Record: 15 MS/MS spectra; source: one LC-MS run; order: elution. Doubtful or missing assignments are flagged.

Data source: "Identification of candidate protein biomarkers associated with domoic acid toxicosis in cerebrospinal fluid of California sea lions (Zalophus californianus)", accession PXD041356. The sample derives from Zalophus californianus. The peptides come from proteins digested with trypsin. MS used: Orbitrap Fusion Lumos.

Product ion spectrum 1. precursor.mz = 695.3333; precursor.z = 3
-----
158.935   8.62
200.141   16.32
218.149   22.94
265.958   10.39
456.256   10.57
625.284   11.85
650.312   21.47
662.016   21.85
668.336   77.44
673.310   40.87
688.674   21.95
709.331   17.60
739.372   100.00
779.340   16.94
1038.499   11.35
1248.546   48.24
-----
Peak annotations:
y2 +AK: 218.149
y7: 779.340
y11: 1248.546
y12++ +P: 673.310
b4: 456.256
b6 +PD: 668.336
b7 +A: 739.372
y2-H2O: 200.141
b13-NH3++: 709.331
Potential peptides:
1. AVREPDAPPEDKESESEAK [0.90]
Chemical formula: C86H138N24O36; Bond coverage: 6 of 18; Protein match: Phosphatidate cytidylyltransferase (CDS2, A0A6J2F6K7); Position in protein: 8-26

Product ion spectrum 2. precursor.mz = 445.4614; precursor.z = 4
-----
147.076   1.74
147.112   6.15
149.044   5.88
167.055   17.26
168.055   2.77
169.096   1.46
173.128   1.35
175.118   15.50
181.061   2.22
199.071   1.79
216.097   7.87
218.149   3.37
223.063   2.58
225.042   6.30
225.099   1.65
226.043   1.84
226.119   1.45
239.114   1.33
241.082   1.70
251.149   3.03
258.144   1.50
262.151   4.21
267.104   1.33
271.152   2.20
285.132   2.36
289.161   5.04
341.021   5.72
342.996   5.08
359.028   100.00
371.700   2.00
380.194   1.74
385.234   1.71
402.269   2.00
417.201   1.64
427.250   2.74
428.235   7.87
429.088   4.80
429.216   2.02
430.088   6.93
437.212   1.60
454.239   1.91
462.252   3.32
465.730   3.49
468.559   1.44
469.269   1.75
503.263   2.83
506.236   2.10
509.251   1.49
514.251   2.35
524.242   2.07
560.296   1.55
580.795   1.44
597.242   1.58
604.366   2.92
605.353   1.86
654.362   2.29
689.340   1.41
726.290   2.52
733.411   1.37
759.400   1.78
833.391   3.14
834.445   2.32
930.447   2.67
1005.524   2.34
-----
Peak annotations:
y1 +R: 175.118
y4 +THF: 560.296
y5 +E: 689.340
y7 +GS: 833.391
y7++: 417.201
y8 +P: 930.447
y8++: 465.730
y9++ +P: 514.251
a2: 216.097
Potential peptides:
1. NESGGHAVPPGSETHFR [0.90]
Chemical formula: C75H111N25O26; Bond coverage: 6 of 16; Protein match: BolA-like protein 1 (BOLA1, A0A6J2E449); Position in protein: 53-69

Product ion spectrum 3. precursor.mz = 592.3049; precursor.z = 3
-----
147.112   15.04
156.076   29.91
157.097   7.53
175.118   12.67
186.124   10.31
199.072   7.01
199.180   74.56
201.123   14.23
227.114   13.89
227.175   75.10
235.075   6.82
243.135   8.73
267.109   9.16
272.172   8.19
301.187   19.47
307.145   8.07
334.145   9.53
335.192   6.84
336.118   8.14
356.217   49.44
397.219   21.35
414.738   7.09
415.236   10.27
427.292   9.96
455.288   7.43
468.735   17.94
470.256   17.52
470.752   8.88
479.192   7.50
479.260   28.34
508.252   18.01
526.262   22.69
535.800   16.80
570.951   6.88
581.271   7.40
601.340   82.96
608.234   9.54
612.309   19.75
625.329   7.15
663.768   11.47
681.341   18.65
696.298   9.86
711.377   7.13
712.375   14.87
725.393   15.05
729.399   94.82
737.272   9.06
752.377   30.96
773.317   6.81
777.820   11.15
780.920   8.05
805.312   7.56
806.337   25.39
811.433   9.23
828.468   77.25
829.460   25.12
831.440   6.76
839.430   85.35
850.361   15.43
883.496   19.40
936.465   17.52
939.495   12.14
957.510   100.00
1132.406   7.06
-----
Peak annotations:
y1 +K: 147.112
y7: 681.341
y8 +A: 752.377
y10 +PS: 936.465
y10++: 468.735
b6: 612.309
b7 +L: 725.393
b8 +N: 839.430
y3-H2O: 301.187
Potential peptides:
1. ATARPDLNPSASSTSATK [0.90]
Chemical formula: C72H123N23O29; Bond coverage: 6 of 17; Protein match: Treacle protein isoform X1 (TCOF1, A0A6J2E9Y4); Position in protein: 1222-1239
Likely also present: LLEVQGSRPGK (2+), giving b2 227.175, b3 356.217, b4 455.288, y6 601.340, y7 729.399, y8 828.468, b8 883.496, y9 957.510

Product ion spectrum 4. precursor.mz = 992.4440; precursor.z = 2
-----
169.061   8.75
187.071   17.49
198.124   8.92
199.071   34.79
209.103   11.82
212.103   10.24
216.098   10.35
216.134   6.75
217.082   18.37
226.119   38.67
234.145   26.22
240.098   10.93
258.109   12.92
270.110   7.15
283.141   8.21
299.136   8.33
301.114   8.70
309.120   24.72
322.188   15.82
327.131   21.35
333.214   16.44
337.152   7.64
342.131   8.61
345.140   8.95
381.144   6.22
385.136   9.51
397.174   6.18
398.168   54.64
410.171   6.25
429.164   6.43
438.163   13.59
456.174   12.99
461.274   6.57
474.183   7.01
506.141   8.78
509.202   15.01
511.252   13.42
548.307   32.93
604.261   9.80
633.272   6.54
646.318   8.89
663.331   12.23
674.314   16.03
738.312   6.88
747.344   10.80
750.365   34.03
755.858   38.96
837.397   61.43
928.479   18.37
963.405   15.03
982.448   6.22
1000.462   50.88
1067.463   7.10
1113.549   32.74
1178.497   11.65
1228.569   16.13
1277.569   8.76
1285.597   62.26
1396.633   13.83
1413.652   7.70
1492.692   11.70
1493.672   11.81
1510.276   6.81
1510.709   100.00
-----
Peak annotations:
y2 +SK: 234.145
y3 +V: 333.214
y4 +Q: 461.274
y5 +S: 548.307
y6 +D: 663.331
y7 +S: 750.365
y8 +S: 837.397
y9 +Y: 1000.462
y10 +L: 1113.549
y11 +D: 1228.569
y12 +G: 1285.597
y13 +Q: 1413.652
y14 +P: 1510.709
y14++: 755.858
b2 +EG: 187.071
b3 +A: 258.109
b4 +S: 345.140
b5 +E: 474.183
y2-H2O: 216.134
y9-H2O: 982.448
y13-NH3: 1396.633
y14-H2O: 1492.692
y14-NH3: 1493.672
y14-NH3++: 747.344
b2-H2O: 169.061
b3-H2O: 240.098
b4-H2O: 327.131
b5-H2O: 456.174
b8-H2O: 738.312
int. PQ-CO: 198.124
int. SE-H2O: 199.071
int. SQ: 216.098
int. SE: 217.082
int. PQ: 226.119
int. PQG: 283.141
int. QGD: 301.114
int. PQGD: 398.168
int. PQGDL: 511.252
int. PQGDLY: 674.314
Potential peptides:
1. EGASEPQGDLYSSDSQVSK [0.99]
Chemical formula: C81H126N22O36; Bond coverage: 16 of 18; Protein match: Secretogranin-1 (CHGB, A0A6J2FIW5); Position in protein: 125-143

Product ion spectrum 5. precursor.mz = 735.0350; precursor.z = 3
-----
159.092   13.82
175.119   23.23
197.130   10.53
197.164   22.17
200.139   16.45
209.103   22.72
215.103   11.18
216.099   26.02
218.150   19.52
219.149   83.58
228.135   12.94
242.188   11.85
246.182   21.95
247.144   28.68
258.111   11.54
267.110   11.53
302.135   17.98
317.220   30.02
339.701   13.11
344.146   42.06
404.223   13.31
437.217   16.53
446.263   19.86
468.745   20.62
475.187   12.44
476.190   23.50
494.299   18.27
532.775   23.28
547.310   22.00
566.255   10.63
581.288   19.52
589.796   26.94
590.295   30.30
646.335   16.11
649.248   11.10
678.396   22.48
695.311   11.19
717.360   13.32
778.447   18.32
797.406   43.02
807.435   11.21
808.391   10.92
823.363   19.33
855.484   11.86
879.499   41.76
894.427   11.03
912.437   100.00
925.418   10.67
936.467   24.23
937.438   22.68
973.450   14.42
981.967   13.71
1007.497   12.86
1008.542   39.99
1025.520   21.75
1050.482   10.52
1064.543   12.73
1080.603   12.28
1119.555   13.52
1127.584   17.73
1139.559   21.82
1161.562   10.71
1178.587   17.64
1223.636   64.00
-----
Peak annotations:
y2 +VK: 246.182
y3 +A: 317.220
y4 +E: 446.263
y5 +T: 547.310
y7 +SY: 797.406
y8 +D: 912.437
y9 +I: 1025.520
y10 +N: 1139.559
b2 +KL: 242.188
b6: 678.396
b6++: 339.701
b7 +E: 807.435
b7++: 404.223
b8++ +E: 468.745
b9 +Q: 1064.543
b9++: 532.775
b10 +N: 1178.587
b10++: 589.796
b11++ +I: 646.335
y8-H2O: 894.427
b10-NH3: 1161.562
b10-NH3++: 581.288
int. NI-CO: 200.139
int. AH: 209.103
int. NI: 228.135
int. EQ: 258.111
int. HE: 267.110
int. TEA: 302.135
int. LDAH: 437.217
b10++ isotope: 590.295
Potential peptides:
1. KLLDAHEEQNIDSYTEAVK [0.99]
Chemical formula: C95H151N25O35; Bond coverage: 12 of 18; Protein match: Alpha-soluble NSF attachment protein isoform X1 (NAPA, A0A6J2F8B0); Position in protein: 246-264

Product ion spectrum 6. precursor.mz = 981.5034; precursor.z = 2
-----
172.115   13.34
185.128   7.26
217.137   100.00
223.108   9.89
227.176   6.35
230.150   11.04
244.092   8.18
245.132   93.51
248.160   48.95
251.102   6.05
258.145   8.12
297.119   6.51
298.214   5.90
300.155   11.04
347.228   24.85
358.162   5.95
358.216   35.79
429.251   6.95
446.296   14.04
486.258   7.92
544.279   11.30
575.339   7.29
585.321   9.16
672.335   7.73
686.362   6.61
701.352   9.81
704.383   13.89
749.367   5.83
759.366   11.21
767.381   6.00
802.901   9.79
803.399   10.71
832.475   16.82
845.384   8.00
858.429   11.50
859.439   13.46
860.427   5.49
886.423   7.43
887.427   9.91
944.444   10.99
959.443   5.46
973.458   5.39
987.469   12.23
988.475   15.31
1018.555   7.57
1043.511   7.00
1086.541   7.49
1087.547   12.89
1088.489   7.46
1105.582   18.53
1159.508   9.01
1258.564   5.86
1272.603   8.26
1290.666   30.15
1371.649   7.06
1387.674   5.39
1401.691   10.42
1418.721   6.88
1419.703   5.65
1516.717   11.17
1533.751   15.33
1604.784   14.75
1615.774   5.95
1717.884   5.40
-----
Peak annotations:
y2 +TK: 248.160
y3 +V: 347.228
y4 +V: 446.296
y5 +E: 575.339
y6 +E: 704.383
y7 +K: 832.475
y8 +W: 1018.555
y9 +S: 1105.582
y11 +GQ: 1290.666
y12 +Q: 1418.721
y13 +D: 1533.751
y13++: 767.381
y14 +A: 1604.784
y14++: 802.901
y15 +L: 1717.884
y15++: 859.439
b2 +ML: 245.132
b3 +L: 358.216
b4 +A: 429.251
b5 +D: 544.279
b6 +Q: 672.335
b9 +GQS: 944.444
b12 +WKE: 1387.674
b13 +E: 1516.717
b14 +V: 1615.774
y2-H2O: 230.150
y6-H2O: 686.362
y12-NH3: 1401.691
y12-NH3++: 701.352
a2: 217.137
int. LA: 185.128
int. LL: 227.176
int. DQ: 244.092
int. KE: 258.145
int. LLA: 298.214
int. LAD: 300.155
int. EEV: 358.162
int. KEEV: 486.258
y14++ isotope: 803.399
Potential peptides:
1. MLLADQGQSWKEEVVTK [0.99]
Chemical formula: C86H140N22O28S; Bond coverage: 13 of 16

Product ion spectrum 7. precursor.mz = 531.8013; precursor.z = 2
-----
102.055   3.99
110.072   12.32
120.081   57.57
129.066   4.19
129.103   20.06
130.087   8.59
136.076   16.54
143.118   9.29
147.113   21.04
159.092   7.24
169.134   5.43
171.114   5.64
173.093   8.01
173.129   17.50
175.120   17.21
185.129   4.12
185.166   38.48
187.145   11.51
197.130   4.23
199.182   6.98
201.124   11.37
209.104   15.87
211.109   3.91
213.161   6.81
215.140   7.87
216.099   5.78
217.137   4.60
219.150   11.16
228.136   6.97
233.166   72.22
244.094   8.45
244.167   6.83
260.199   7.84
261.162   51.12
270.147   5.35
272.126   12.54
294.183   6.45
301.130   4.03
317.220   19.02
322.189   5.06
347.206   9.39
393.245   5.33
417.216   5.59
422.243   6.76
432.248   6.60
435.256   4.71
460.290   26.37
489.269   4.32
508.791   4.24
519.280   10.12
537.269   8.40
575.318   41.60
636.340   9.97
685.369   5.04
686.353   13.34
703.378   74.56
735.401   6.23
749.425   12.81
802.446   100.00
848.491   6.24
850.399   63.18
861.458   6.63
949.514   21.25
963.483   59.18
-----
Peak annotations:
y1 +R: 175.120
y3 +TA: 347.206
y4 +L: 460.290
y5 +D: 575.318
y6 +Q: 703.378
y7 +V: 802.446
y8 +F: 949.514
b2 +LF: 261.162
y6-H2O: 685.369
y6-NH3: 686.353
a2: 233.166
int. TA: 173.093
int. LT-CO: 187.145
int. LT-H2O: 197.130
int. LT: 215.140
int. QD-CO: 216.099
int. VQ: 228.136
int. QD: 244.094
imm(F): 120.081
Potential peptides:
1. LFVQDLTAR [0.65]

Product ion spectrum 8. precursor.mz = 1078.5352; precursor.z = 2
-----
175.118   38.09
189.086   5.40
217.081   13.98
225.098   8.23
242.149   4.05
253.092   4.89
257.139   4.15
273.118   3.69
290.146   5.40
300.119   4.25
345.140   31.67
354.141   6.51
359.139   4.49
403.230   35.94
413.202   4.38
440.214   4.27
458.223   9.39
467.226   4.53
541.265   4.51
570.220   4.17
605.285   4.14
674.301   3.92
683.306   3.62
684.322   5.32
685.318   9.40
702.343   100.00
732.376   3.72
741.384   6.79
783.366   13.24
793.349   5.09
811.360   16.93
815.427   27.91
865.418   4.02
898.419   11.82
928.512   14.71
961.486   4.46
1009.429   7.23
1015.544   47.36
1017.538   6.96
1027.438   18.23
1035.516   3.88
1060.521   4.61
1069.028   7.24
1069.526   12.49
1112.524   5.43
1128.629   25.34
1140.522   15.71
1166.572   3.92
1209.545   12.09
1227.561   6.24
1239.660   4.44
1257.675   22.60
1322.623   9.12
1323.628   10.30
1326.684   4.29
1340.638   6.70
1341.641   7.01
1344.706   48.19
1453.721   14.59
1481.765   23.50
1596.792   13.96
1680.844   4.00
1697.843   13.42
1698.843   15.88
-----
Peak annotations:
y1 +R: 175.118
y2 +D: 290.146
y3 +I: 403.230
y5 +SD: 605.285
y6 +P: 702.343
y7 +L: 815.427
y8 +L: 928.512
y9 +S: 1015.544
y10 +I: 1128.629
y11 +E: 1257.675
y12 +S: 1344.706
y13 +H: 1481.765
y13++: 741.384
y14 +D: 1596.792
y15 +T: 1697.843
b2 +SE: 217.081
b3 +Q: 345.140
b4 +L: 458.223
b6 +TD: 674.301
b7 +H: 811.360
b9 +SE: 1027.438
b10 +I: 1140.522
b11 +S: 1227.561
b12 +L: 1340.638
b13 +L: 1453.721
y2-NH3: 273.118
y6-NH3: 685.318
y11-H2O: 1239.660
y12-H2O: 1326.684
y13-H2O++: 732.376
y17-NH3++: 961.486
b4-H2O: 440.214
b5-H2O: 541.265
b7-H2O: 793.349
b9-H2O: 1009.429
b11-H2O: 1209.545
b12-H2O: 1322.623
a2: 189.086
a7: 783.366
a10: 1112.524
p-H2O++: 1069.028
p-NH3++: 1069.526
int. HS: 225.098
int. QL: 242.149
int. DH: 253.092
int. PSD: 300.119
int. TDH: 354.141
int. LPSD: 413.202
int. LTDH: 467.226
b12-H2O isotope: 1323.628
b12 isotope: 1341.641
y15 isotope: 1698.843
Potential peptides:
1. SEQLTDHSEISLLPSDIDR picked at isotope +1 [0.90]
Chemical formula: C90H147N25O36; Bond coverage: 16 of 18

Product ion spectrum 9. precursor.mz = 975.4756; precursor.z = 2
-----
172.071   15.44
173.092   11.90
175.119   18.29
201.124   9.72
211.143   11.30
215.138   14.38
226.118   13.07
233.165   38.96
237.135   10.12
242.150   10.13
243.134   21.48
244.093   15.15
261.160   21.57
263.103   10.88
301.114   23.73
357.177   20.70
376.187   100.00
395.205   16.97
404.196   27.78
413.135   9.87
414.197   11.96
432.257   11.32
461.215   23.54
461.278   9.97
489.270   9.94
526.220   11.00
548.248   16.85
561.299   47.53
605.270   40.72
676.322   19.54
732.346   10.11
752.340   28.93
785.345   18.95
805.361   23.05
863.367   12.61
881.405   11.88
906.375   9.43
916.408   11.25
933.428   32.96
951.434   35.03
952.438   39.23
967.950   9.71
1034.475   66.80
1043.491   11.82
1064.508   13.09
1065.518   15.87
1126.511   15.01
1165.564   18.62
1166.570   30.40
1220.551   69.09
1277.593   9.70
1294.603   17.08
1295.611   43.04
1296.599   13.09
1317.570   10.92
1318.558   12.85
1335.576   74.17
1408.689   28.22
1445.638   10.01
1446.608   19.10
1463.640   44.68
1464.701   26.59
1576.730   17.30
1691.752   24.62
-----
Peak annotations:
y3 +PC(cam)K: 404.196
y4 +G: 461.215
y5 +S: 548.248
y6 +G: 605.270
y7 +F: 752.340
y9 +AQ: 951.434
y10 +I: 1064.508
y11 +T: 1165.564
y12 +E: 1294.603
b2 +LE: 243.134
b3 +N: 357.177
b4 +G: 414.197
y8-NH3: 863.367
y9-H2O: 933.428
y12-NH3: 1277.593
y15-NH3: 1576.730
b5-NH3: 526.220
a2: 215.138
int. ENG: 301.114
y9 isotope: 952.438
y10 isotope: 1065.518
Potential peptides:
1. LENGEIETIAQFGSGPC(cam)K [0.90]
Chemical formula: C83H132N22O30S; Bond coverage: 12 of 17; Protein match: Adipocyte plasma membrane-associated protein (LOC113937391, A0A6J2F7T1); Position in protein: 123-140
Likely also present: IFDLQDWTQEDEREK (2+), giving b2 261.160, b3 376.187, y3 432.257, b4 489.270, y4 561.299, y5 676.322, y8 1034.475, y9 1220.551, y10 1335.576, y11 1463.640, y13 1691.752

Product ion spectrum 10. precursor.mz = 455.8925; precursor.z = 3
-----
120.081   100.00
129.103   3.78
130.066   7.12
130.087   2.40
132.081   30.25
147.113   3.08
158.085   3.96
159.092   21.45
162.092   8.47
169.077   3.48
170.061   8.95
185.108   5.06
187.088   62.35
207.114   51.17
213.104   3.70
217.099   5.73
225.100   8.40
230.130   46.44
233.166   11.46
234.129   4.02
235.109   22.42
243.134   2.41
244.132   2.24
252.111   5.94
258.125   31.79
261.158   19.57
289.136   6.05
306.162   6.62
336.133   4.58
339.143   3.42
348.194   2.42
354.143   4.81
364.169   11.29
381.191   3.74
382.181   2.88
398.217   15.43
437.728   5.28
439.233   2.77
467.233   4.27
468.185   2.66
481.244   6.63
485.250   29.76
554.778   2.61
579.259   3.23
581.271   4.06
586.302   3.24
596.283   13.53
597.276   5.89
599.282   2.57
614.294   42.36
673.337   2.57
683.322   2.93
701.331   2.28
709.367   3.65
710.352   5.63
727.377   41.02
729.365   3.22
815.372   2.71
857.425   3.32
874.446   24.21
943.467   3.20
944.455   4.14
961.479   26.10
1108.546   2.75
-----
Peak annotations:
y1 +K: 147.113
y2 +N: 261.158
y3 +H: 398.217
y4 +S: 485.250
y5 +E: 614.294
y6 +L: 727.377
y7 +F: 874.446
y7++: 437.728
y8 +S: 961.479
y8++: 481.244
y9 +F: 1108.546
y9++: 554.778
b2 +AW: 258.125
y1-H2O: 129.103
y1-NH3: 130.087
y2-NH3: 244.132
y3-NH3: 381.191
y5-H2O: 596.283
y6-H2O: 709.367
y6-NH3: 710.352
y7-NH3: 857.425
y8-H2O: 943.467
y8-NH3: 944.455
a2: 230.130
int. FS-CO: 207.114
int. FS-H2O: 217.099
int. SH: 225.100
int. FS: 235.109
int. LE: 243.134
int. HN: 252.111
int. ESH-H2O: 336.133
int. SHN: 339.143
int. SFL: 348.194
int. ESH: 354.143
int. FSF-H2O: 364.169
int. FSF: 382.181
int. ESHN: 468.185
imm(F): 120.081
imm(W): 159.092
Potential peptides:
1. AWFSFLESHNK [0.99]
Chemical formula: C65H88N16O17; Bond coverage: 9 of 10; Protein match: Astrocytic phosphoprotein PEA-15 (PEA15, A0A6J2EEJ4); Position in protein: 44-54

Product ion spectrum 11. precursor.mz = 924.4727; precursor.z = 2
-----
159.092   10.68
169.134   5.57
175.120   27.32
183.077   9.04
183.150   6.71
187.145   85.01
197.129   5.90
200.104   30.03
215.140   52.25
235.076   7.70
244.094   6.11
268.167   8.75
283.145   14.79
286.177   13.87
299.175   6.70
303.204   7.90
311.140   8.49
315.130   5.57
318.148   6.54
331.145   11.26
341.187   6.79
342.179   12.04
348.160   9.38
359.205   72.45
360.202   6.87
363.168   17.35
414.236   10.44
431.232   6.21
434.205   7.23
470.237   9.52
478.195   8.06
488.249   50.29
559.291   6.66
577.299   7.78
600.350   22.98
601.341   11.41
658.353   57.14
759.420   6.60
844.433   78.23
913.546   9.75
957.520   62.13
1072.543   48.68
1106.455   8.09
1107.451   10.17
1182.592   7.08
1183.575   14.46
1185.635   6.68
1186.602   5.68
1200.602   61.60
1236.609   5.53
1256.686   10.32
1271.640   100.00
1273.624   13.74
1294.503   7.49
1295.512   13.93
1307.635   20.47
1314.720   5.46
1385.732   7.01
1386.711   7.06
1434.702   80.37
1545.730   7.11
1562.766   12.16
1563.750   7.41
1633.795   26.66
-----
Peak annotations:
y1 +R: 175.120
y3 +PS: 359.205
y4 +E: 488.249
y6 +GI: 658.353
y7 +W: 844.433
y8 +I: 957.520
y9 +D: 1072.543
y10 +Q: 1200.602
y11 +A: 1271.640
y12 +Y: 1434.702
y13 +Q: 1562.766
y14 +A: 1633.795
b2 +TI: 215.140
b3 +A: 286.177
b4 +Q: 414.236
b5 +Y: 577.299
y3-NH3: 342.179
y4-H2O: 470.237
y10-H2O: 1182.592
y10-NH3: 1183.575
y13-NH3: 1545.730
b2-H2O: 197.129
b3-H2O: 268.167
b5-H2O: 559.291
a2: 187.145
int. AQ: 200.104
int. QD: 244.094
int. AQD: 315.130
int. AQY: 363.168
int. AQYA: 434.205
int. YAQD: 478.195
imm(W): 159.092
Potential peptides:
1. TIAQYAQDIWGIEPSR [0.99]
Chemical formula: C83H126N22O26; Bond coverage: 12 of 15; Protein match: Alpha-1,4 glucan phosphorylase (PYGM, A0A6J2BUP2); Position in protein: 817-832

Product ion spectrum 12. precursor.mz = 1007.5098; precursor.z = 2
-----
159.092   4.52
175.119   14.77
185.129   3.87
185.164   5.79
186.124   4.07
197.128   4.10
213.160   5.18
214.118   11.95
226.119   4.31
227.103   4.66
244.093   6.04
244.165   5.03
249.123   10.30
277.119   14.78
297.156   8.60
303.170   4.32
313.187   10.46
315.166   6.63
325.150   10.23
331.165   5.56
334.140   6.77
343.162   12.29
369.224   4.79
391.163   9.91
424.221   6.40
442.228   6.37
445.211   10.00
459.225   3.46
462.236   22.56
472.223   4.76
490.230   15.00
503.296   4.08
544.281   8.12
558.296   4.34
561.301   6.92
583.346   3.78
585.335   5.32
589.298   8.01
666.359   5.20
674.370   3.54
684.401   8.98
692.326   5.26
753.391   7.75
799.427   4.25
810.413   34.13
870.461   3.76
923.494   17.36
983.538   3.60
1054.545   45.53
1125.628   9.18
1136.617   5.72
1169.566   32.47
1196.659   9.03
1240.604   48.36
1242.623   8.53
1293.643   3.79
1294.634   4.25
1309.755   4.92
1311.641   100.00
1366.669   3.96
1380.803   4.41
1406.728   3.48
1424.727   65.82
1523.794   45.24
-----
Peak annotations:
y1 +R: 175.119
y5: 503.296
y6 +Y: 666.359
y7 +S: 753.391
y8 +G: 810.413
y9 +L: 923.494
y10 +M: 1054.545
y11 +D: 1169.566
y12 +A: 1240.604
y13 +A: 1311.641
y14 +I: 1424.727
y15 +V: 1523.794
b2 +FE: 277.119
b3 +G: 334.140
b4 +G: 391.163
b5 +V: 490.230
b6 +V: 589.298
b5-H2O: 472.223
b13-H2O: 1242.623
a2: 249.123
a5: 462.236
a6: 561.301
int. IA: 185.129
int. VI-CO: 185.164
int. VI: 213.160
int. GGV: 214.118
int. EGG: 244.093
int. GGVV: 313.187
int. EGGV: 343.162
Potential peptides:
1. FEGGVVIAADMLGSYGSLAR picked at isotope +1 [0.90]
Chemical formula: C89H141N23O28S; Bond coverage: 15 of 19

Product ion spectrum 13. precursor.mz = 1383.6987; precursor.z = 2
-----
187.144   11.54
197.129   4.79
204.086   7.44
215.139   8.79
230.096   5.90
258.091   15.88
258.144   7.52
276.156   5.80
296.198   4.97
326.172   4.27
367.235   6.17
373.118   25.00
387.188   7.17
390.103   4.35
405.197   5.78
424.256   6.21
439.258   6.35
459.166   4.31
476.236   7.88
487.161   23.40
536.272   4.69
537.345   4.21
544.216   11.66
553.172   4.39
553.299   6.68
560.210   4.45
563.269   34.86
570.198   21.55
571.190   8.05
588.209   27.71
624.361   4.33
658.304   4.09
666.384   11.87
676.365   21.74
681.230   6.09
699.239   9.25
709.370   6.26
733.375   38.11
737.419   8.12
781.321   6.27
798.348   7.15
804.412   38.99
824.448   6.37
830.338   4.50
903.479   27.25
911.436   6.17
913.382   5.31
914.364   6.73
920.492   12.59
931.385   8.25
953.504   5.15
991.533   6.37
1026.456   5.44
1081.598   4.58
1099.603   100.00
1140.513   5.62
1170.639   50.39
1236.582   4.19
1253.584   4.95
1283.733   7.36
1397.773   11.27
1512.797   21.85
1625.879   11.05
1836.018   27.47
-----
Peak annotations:
y2 +EK: 276.156
y3 +E: 405.197
y4 +A: 476.236
y5 +S: 563.269
y7 +GI: 733.375
y8 +A: 804.412
y9 +V: 903.479
y11 +PV: 1099.603
y12 +A: 1170.639
y13 +I: 1283.733
y14 +N: 1397.773
y15 +D: 1512.797
y16 +I: 1625.879
y18 +PI: 1836.018
b2 +TL: 215.139
b7: 830.338
b8 +T: 931.385
y2-H2O: 258.144
y3-H2O: 387.188
y11-H2O: 1081.598
b2-H2O: 197.129
b3-H2O: 326.172
b8-H2O: 913.382
b8-NH3: 914.364
a2: 187.144
int. PC(cam)-CO: 230.096
int. PC(cam): 258.091
int. PVV: 296.198
int. APVV: 367.235
int. PC(cam)D: 373.118
int. PVVAG: 424.256
int. PIID: 439.258
int. PC(cam)DN: 487.161
int. PVVAGI: 537.345
int. PIIDN: 553.299
int. PC(cam)DNT: 588.209
int. PIIDNI: 666.384
Potential peptides:
1. TLEPC(cam)DNTPIIDNIAPVVAGISAEEK [0.99]
Chemical formula: C119H196N30O43S; Bond coverage: 16 of 25; Protein match: Kinesin-like protein (KIF5C, A0A6J2CKN6); Position in protein: 389-414

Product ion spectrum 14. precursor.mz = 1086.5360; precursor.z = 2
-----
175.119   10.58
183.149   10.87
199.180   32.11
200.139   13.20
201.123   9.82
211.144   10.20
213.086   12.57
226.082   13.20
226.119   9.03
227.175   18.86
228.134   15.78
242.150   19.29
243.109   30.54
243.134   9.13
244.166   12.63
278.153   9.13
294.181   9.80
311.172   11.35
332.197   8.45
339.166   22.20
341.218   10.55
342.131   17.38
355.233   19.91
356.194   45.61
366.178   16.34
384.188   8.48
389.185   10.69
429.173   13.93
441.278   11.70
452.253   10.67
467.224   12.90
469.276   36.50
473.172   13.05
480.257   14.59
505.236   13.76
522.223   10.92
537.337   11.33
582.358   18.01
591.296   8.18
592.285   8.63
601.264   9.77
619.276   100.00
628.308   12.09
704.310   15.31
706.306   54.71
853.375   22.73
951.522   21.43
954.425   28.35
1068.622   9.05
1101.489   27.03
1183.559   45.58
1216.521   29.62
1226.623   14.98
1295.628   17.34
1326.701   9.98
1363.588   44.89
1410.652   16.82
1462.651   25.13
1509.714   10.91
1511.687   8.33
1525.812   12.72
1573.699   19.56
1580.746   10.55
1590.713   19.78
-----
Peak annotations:
y2 +MK: 278.153
y4 +DE: 522.223
y5 +P: 619.276
y6 +S: 706.306
y7 +F: 853.375
y8 +T: 954.425
y9 +F: 1101.489
y10 +D: 1216.521
y11 +F: 1363.588
y12 +V: 1462.651
y13 +Q: 1590.713
b2 +IL: 227.175
b3 +Q: 355.233
b4 +N: 469.276
b5 +I: 582.358
y3-H2O: 389.185
y5-H2O: 601.264
y13-NH3: 1573.699
b4-NH3: 452.253
a2: 199.180
a4: 441.278
int. NI-CO: 200.139
int. PD: 213.086
int. NI: 228.134
int. LQ: 242.150
int. QN: 243.109
int. IQV: 341.218
int. PDE: 342.131
int. LQN: 356.194
int. PDEM: 473.172
Potential peptides:
1. ILQNIQVFDFTFSPDEMK [0.90]
Chemical formula: C100H150N22O30S; Bond coverage: 14 of 17; Protein match: Aldo-keto reductase family 1 member A1 (AKR1A1, A0A6J2C487); Position in protein: 270-287

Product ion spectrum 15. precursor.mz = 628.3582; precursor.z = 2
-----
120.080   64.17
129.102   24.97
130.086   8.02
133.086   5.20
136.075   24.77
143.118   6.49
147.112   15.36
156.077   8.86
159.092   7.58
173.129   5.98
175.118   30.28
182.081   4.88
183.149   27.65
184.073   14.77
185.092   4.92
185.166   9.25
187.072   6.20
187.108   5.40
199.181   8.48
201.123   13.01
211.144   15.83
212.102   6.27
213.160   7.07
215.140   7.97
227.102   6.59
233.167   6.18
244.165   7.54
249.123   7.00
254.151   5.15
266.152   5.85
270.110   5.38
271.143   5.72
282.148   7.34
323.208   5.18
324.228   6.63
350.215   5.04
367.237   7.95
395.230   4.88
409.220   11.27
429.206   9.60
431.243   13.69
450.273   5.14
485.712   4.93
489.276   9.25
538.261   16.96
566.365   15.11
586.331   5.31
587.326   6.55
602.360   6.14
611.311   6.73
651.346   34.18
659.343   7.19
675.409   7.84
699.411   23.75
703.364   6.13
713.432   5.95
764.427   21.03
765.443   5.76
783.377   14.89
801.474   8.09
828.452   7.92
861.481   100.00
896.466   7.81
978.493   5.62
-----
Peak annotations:
y1 +R: 175.118
y3 +SF: 409.220
y4 +E: 538.261
y5 +L: 651.346
y6 +L: 764.427
y7 +P: 861.481
y7++: 431.243
b3 +(pyro)-QGL: 282.148
b4 +L: 395.230
a3: 254.151
int. LLP: 324.228
imm(F): 120.080
Potential peptides:
1. (pyro)-QGLLPLLESFR [0.99]
Chemical formula: C59H94N14O16; Bond coverage: 7 of 10; Protein match: Apolipoprotein A-I (APOA1, A0A6J2BWZ3); Position in protein: 239-249